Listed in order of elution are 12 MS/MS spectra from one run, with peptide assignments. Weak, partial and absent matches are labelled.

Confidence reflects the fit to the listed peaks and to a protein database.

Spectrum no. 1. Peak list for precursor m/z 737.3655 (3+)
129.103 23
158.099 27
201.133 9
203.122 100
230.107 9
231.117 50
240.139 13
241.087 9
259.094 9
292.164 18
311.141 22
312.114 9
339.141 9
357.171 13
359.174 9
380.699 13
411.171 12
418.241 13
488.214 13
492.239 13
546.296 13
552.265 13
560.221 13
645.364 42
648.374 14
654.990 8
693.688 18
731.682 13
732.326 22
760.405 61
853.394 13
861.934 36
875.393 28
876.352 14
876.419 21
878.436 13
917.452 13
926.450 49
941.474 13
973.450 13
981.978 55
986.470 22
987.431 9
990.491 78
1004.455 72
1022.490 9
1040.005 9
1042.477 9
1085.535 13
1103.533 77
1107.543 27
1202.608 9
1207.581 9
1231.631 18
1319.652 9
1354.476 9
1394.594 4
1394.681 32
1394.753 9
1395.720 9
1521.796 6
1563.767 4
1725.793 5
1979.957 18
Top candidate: TEKETYEKLM[Oxidation]EEHNALTK
Probability correct: 0.25
Annotated peaks: y1-H2O = 129.103; parent-NH3^3+ = 731.682; y14-NH3^2+ = 853.394; y14^2+ = 861.934; y15-H2O^2+ = 917.452; y15^2+ = 926.450; y8 = 941.474; b16-NH3^2+ = 973.450; b16^2+ = 981.978; y16^2+ = 990.491; y16 = 1979.957

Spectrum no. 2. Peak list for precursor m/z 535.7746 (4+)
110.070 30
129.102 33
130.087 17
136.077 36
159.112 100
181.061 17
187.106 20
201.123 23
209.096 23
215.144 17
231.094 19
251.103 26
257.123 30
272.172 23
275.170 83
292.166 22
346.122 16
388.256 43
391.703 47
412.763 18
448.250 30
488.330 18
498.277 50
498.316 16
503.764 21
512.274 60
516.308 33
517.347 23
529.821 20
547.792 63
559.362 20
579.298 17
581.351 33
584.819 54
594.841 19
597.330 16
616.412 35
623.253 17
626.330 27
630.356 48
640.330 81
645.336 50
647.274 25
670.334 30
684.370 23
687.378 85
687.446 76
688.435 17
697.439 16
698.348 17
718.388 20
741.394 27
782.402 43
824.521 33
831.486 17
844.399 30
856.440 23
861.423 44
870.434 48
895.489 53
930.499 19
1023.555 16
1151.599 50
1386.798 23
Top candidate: unassigned

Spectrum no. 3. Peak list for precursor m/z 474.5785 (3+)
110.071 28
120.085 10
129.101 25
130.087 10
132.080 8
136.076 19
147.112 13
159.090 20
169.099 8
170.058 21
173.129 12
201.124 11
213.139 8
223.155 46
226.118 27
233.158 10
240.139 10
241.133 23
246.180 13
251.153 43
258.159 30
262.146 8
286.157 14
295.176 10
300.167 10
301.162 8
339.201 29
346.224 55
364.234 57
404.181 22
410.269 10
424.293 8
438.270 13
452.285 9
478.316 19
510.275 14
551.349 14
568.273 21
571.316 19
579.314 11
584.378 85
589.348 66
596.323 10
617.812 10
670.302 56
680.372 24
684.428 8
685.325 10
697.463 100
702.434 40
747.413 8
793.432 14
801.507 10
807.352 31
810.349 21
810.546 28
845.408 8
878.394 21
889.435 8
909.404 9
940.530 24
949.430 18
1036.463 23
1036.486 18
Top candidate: no peptide assigned

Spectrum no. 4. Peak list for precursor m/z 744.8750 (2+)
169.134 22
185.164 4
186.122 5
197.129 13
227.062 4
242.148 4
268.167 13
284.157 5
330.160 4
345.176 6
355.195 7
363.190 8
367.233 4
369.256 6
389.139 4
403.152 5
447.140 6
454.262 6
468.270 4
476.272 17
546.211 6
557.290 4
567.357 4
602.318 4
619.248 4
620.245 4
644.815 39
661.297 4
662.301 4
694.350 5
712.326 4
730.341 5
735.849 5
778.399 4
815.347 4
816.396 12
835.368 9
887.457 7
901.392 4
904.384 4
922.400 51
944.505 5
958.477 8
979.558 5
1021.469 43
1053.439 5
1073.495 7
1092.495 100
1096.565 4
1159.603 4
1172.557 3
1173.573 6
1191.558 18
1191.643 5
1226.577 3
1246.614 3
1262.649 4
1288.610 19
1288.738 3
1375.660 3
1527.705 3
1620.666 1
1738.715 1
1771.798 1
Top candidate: none found

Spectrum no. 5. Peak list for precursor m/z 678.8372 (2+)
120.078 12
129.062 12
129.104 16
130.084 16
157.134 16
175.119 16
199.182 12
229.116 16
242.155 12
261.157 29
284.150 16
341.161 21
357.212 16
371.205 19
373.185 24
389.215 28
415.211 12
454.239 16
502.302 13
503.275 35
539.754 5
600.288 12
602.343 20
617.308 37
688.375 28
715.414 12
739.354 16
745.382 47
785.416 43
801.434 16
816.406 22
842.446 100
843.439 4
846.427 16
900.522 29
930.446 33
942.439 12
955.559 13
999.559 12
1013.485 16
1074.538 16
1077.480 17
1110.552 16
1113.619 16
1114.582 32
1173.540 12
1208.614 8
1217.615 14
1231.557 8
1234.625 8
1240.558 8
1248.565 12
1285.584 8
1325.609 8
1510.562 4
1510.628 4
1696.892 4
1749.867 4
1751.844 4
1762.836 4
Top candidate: no reliable match

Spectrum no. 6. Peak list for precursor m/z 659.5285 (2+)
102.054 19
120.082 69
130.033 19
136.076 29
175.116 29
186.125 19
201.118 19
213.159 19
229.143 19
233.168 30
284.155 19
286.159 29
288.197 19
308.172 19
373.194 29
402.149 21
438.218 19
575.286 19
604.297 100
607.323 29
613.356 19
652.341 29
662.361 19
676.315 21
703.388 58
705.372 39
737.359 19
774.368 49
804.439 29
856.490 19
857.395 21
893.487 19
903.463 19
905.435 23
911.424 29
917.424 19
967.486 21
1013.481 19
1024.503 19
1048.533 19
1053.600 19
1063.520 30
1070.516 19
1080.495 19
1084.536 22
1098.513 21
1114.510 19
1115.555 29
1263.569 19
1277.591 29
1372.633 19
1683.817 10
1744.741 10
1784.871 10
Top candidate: unknown

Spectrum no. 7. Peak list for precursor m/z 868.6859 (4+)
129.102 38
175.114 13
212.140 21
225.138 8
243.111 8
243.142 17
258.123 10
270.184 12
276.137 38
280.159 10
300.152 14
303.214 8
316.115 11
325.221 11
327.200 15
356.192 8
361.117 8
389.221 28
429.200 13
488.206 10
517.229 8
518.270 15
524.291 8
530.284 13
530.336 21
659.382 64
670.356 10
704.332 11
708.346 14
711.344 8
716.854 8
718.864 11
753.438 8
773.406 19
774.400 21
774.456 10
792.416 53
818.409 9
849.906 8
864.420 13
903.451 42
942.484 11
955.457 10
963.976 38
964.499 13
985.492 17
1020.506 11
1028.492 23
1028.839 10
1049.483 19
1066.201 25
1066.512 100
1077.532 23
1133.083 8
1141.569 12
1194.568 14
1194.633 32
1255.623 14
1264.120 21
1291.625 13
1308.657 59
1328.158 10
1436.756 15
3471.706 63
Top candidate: no confident match

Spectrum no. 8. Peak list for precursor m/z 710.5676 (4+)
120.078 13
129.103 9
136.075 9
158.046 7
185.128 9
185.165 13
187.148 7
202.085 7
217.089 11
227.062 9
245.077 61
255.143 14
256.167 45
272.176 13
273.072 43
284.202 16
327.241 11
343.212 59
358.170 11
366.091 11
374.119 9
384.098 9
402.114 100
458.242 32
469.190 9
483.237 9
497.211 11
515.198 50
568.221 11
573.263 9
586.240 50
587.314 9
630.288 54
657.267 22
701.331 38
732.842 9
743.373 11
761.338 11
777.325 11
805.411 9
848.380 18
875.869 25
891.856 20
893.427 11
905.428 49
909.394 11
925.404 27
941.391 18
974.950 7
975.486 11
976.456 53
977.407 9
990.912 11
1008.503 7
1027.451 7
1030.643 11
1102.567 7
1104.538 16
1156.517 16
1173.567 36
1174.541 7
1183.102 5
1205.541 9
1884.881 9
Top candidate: unidentified

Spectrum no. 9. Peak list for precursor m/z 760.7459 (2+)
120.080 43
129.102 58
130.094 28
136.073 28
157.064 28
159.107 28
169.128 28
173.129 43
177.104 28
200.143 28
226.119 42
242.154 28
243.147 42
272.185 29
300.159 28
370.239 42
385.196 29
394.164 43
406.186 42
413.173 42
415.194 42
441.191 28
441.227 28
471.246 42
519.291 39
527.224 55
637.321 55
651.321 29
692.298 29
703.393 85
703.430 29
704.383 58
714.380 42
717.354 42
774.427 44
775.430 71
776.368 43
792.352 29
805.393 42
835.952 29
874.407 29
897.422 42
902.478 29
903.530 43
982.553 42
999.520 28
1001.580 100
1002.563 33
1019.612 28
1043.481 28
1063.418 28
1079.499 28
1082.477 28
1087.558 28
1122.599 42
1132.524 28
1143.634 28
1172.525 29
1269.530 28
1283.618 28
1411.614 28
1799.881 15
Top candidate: unidentified

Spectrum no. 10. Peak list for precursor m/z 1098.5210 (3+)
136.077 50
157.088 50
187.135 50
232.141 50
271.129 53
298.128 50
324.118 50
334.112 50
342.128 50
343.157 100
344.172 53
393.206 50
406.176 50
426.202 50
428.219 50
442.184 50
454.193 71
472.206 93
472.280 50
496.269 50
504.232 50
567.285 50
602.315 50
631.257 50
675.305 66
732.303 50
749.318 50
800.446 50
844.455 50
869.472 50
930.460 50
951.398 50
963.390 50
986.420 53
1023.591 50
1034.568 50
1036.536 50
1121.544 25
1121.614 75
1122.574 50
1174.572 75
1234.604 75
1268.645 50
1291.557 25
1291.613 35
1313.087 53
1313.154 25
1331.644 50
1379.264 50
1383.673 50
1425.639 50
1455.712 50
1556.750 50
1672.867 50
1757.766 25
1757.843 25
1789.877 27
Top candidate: LNDILTEM[Oxidation]GVTDAFSDTADFSGMTEELKVK
Probability correct: 0.60
Annotated peaks: b3 = 343.157; y9 = 1034.568; y22^2+ = 1174.572; y11 = 1268.645; y12 = 1383.673; y16 = 1757.843

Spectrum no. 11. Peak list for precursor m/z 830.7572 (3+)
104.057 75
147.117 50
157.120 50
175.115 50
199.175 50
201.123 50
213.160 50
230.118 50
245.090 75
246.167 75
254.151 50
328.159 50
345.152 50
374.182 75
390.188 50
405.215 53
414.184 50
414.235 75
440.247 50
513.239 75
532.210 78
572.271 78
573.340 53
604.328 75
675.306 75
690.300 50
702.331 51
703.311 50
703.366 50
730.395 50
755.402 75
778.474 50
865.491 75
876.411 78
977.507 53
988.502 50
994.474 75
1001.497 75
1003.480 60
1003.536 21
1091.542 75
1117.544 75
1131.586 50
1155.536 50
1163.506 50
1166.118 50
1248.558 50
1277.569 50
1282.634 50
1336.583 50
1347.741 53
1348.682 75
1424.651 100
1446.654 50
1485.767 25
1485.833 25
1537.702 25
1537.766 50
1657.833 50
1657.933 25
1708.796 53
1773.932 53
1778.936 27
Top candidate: no reliable match

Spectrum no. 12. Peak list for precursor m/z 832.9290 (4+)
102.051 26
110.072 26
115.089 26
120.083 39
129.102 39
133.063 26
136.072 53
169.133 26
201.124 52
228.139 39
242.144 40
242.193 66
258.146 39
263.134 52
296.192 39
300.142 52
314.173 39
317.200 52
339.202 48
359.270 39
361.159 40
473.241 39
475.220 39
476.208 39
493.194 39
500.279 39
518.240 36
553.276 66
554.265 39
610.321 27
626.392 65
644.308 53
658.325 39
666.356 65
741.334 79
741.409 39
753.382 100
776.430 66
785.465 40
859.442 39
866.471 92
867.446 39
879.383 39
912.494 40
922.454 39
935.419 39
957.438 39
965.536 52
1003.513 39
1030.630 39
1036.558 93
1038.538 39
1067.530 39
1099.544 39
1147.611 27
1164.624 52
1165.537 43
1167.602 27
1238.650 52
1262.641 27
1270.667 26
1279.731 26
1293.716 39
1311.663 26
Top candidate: no peptide assigned

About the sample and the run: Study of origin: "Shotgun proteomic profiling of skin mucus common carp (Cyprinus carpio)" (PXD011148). The sample was sourced from Cyprinus carpio. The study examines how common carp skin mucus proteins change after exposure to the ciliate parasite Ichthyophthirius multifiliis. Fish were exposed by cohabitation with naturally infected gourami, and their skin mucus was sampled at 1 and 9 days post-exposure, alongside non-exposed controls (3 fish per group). Sample conditions: material: skin mucus; treatment: Ichthyophthirius multifiliis exposure by cohabitation; time: 1 day post-exposure; group: exposed 1 day. Cleaved with trypsin. The mass spectrometer used for acquisition was TripleTOF 5600.